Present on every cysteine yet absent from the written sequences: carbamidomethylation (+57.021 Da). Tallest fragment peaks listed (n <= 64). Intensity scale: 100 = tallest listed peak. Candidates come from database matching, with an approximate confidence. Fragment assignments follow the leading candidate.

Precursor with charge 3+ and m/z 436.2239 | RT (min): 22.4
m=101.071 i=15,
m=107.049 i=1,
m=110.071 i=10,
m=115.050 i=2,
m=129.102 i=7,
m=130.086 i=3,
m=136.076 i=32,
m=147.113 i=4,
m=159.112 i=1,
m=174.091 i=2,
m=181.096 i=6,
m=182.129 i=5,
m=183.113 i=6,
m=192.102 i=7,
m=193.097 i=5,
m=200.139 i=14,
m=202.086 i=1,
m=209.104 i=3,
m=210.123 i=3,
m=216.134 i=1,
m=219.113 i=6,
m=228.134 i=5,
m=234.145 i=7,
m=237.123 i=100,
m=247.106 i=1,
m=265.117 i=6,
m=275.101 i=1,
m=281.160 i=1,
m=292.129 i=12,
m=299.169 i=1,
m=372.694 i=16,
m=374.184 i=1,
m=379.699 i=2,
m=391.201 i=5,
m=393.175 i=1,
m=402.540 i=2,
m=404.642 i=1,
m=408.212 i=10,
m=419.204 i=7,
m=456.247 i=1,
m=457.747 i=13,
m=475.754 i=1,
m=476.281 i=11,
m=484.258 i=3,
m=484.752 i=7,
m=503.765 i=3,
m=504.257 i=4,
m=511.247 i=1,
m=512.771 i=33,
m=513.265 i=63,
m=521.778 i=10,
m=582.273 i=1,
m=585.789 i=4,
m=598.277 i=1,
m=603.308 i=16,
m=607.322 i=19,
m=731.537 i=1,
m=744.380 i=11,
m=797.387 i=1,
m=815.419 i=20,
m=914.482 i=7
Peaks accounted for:
101.071	immonium Q
110.071	immonium H
129.102	y1-18
130.086	y1-17
136.076	immonium Y
147.113	y1
200.139	int. QV-28
209.104	int. AH
216.134	y2-18
228.134	int. QV
234.145	y2
237.123	a2
247.106	b2-18
265.117	b2
292.129	int. YQ
299.169	int. QVA
372.694	y5^2
374.184	int. MK(gg)
393.175	b3
402.540	y9^3
408.212	y6^2
457.747	y7^2
476.281	y3
511.247	int. HMK(gg)
512.771	y8-18^2
513.265	y8-17^2
521.778	y8^2
598.277	int. HMK(gg)S
603.308	y9^2
607.322	y4
744.380	y5
815.419	y6
914.482	y7
Proposed peptides:
1. TYQVAHMK(gg)SK	0.99
Formula: C56H91N17O17S
Calculated mass: 1305.6500 Da
Explained intensity: 84%
Protein match: Multidrug resistance-associated protein 1 (Abcc1, O35379)
Taxon: Mus musculus
Precursor neutral mass: 1305.650 Da
Residues whose order the peaks leave open: none

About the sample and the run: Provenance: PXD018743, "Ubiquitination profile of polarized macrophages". In terms of species, the sample is from Mus musculus. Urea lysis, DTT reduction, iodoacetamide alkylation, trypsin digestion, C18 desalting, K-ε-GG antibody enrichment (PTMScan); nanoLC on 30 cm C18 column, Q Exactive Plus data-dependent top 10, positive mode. Experimental condition: material: macrophages; treatment: vehicle (PBS); extract: K-ε-GG ubiquitin remnant peptide enrichment. The proteins were cleaved with trypsin. Dissociation method: HCD.